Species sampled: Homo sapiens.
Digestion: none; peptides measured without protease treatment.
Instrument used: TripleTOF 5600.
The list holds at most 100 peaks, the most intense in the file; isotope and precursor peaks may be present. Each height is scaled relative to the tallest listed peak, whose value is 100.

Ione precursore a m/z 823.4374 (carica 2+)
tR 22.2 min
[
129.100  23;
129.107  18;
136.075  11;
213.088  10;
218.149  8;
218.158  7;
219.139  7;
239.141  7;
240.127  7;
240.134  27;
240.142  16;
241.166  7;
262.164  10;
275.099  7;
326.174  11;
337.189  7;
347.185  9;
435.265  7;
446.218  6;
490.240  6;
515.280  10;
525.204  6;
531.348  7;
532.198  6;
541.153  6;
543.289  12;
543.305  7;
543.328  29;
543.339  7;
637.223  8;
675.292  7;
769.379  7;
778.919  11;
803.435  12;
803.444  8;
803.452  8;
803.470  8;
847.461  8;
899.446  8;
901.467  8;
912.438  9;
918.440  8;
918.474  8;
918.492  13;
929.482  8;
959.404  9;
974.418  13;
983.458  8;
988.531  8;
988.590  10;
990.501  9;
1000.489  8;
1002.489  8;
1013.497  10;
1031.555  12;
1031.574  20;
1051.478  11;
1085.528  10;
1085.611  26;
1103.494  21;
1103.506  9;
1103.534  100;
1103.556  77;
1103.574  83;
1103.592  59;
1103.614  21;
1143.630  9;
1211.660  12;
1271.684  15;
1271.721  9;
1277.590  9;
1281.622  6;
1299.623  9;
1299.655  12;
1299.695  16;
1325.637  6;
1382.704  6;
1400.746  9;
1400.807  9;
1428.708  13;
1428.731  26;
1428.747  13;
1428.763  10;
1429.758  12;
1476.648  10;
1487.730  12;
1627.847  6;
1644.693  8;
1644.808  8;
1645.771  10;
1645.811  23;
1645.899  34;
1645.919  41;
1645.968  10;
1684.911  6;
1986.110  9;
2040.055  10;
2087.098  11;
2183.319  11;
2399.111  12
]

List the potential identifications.
NADLFRGTLDPVEKA
Certainty: very high, 99%
Other possibilities: n/a

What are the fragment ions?
| m/z | ion |
|---|---|
| 218.149 | y2 |
| 347.185 | y3 |
| 543.289 | b10-H2O(2+) |
| 543.305 | y5 |
| 778.919 | b14(2+) |
| 912.438 | y9-NH3 |
| 929.482 | y9 |
| 988.531 | b9 |
| 1085.528 | b10-H2O |
| 1085.611 | y10 |
| 1103.556 | b10 |
| 1271.684 | a12 |
| 1281.622 | b12-H2O |
| 1299.655 | b12 |
| 1428.708 | b13 |

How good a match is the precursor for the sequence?
Theory gives m/z 823.4308; the error is then +8.0 ppm.

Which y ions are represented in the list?
y2, y3, y5, y9 and y10.